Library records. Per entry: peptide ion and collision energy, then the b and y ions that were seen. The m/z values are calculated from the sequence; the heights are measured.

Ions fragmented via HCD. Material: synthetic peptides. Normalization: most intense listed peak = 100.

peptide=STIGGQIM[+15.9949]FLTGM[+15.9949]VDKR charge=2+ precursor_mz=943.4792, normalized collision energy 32
175.119:100[y1] 189.087:16[b2] 302.171:11[b3] 303.214:84[y2] 418.241:22[y3] 544.273:22[b6] 657.357:34[b7] 721.366:45[y6] 792.897:12[y14++] 822.414:40[y7]
935.498:27[y8] 1082.566:41[y9] 1165.592:57[b11] 1229.602:35[y10] 1342.686:16[y11] 1711.839:15[b16]

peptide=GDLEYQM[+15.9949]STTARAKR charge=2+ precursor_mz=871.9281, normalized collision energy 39
173.056:6[b2] 175.119:100[y1] 286.140:42[b3] 303.214:7[y2] 374.251:14[y3] 402.246:6[y7++] 415.182:27[b4] 445.762:8[y8++] 578.246:13[b5] 664.841:4[y11++]
803.485:4[y7] 890.517:7[y8]

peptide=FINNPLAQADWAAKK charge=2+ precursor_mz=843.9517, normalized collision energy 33
147.113:23[y1] 261.160:43[b2] 275.208:20[y2] 346.245:20[y3] 375.203:37[b3] 417.282:20[y4] 489.246:16[b4] 494.764:6[y9++] 551.306:3[y10++] 586.298:8[b5]
599.833:37[y11++] 603.361:39[y5] 656.854:8[y12++] 713.875:7[y13++] 718.388:15[y6] 770.418:6[y14++] 770.420:6[b7] 789.425:28[y7] 917.484:37[y8] 988.521:64[y9]
1101.605:19[y10] 1198.658:100[y11] 1312.701:13[y12] 1426.744:17[y13]

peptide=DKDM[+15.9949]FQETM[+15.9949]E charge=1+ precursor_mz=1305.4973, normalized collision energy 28
244.129:3[b2] 295.096:9[y2] 359.156:15[b3] 396.144:25[y3] 506.192:25[b4] 525.186:8[y4] 653.245:79[y5] 653.260:79[b5] 781.319:65[b6] 800.313:25[y6]
910.361:100[b7] 1011.409:62[b8] 1062.375:11[y8] 1158.444:31[b9] 1190.470:14[y9]

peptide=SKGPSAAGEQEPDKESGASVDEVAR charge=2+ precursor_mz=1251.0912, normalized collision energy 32
175.119:14[y1] 474.267:37[y4] 528.278:8[b6] 599.315:18[b7] 775.394:14[y7] 785.379:14[b9] 903.453:11[y9] 913.437:11[b10] 990.485:23[y10] 1022.975:7[y20++]
1042.480:41[b11] 1115.017:29[y22++] 1119.528:13[y11] 1143.528:100[y23++] 1207.575:12[y24++] 1247.623:38[y12] 1254.560:24[b13] 1459.702:63[y14] 1511.697:8[b15] 1588.745:12[y15]
1716.803:8[y16] 1902.868:17[y18] 1973.905:10[y19]

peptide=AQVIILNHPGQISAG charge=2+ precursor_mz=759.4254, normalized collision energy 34
147.076:3[y2] 200.103:100[b2] 234.108:3[y3] 299.171:52[b3] 347.193:1[y4] 412.255:13[b4] 475.251:1[y5] 525.340:3[b5] 629.325:24[y7] 638.424:1[b6]
766.384:5[y8] 880.427:7[y9] 889.525:1[b8] 986.578:2[b9] 993.511:10[y10] 1043.600:1[b10] 1106.595:13[y11] 1171.658:2[b11] 1219.679:9[y12] 1284.742:1[b12]
1318.748:6[y13]

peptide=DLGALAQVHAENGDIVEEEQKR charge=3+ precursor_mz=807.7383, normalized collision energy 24
175.119:8[y1] 229.118:22[b2] 286.140:29[b3] 303.214:3[y2] 345.182:3[y5++] 357.177:41[b4] 409.704:4[y6++] 431.272:4[y3] 459.238:12[y7++] 470.261:20[b5]
515.780:6[y8++] 541.298:16[b6] 560.315:6[y4] 573.293:3[y9++] 601.804:3[y10++] 658.826:4[y11++] 669.357:5[b7] 689.358:21[y5] 696.331:18[b14++] 723.347:5[y12++]
752.873:11[b15++] 758.866:14[y13++] 768.425:11[b8] 802.407:36[b16++] 818.400:19[y6] 827.395:68[y14++] 876.929:30[y15++] 905.484:3[b9] 917.469:18[y7] 940.958:41[y16++]
976.477:100[y17++] 1030.553:4[y8] 1033.019:72[y18++] 1068.538:13[y19++] 1097.048:82[y20++] 1391.655:9[b14] 1504.739:5[b15] 1990.935:3[b19]

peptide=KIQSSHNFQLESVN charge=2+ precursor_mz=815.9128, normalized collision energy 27
133.061:22[y1] 232.129:15[y2] 242.186:4[b2] 319.161:11[y3] 370.245:5[b3] 398.209:2[b7++] 448.204:10[y4] 457.277:3[b4] 471.743:7[b8++] 535.773:50[b9++]
544.309:4[b5] 561.288:9[y5] 592.315:54[b10++] 656.836:88[b11++] 681.368:12[b6] 689.346:4[y6] 700.352:100[b12++] 749.886:44[b13++] 795.411:9[b7] 942.479:17[b8]
1070.538:21[b9] 1087.517:2[y9] 1183.622:16[b10] 1261.581:2[y11] 1312.664:14[b11] 1399.696:4[b12]

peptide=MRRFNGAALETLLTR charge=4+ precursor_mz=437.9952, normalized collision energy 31
175.119:19[y1] 195.129:2[y3++] 251.671:2[y4++] 276.167:33[y2] 302.195:2[y5++] 381.695:3[b6++] 389.251:100[y3] 417.214:11[b7++] 452.732:57[b8++] 502.335:29[y4]
509.274:59[b9++] 539.978:1[y14+++] 573.795:82[b10++] 603.382:22[y5] 624.319:35[b11++] 680.861:4[b12++] 732.425:2[y6] 904.457:2[b8]

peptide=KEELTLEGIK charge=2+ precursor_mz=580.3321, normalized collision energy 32
147.113:69[y1] 258.145:17[b2] 260.197:10[y2] 317.218:54[y3] 387.187:10[b3] 422.227:2[b7++] 446.261:22[y4] 500.271:8[b4] 516.285:2[y9++] 559.345:20[y5]
601.319:7[b5] 660.393:37[y6] 714.403:9[b6] 773.477:34[y7] 843.446:10[b7] 900.467:30[b8] 902.519:88[y8] 1013.551:28[b9] 1031.562:100[y9]

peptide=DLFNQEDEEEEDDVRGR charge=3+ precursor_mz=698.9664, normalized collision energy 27
175.119:1[y1] 229.118:39[b2] 232.140:1[y2] 244.159:4[y4++] 301.672:1[y5++] 359.186:2[y6++] 376.187:9[b3] 423.707:3[y7++] 487.310:8[y4] 488.228:4[y8++]
490.230:4[b4] 552.749:6[y9++] 602.337:5[y5] 617.271:28[y10++] 618.288:5[b5] 674.784:36[y11++] 717.364:1[y6] 739.305:47[y12++] 803.335:40[y13++] 846.406:1[y7]
860.356:100[y14++] 933.890:70[y15++] 975.449:1[y8] 1233.534:1[y10]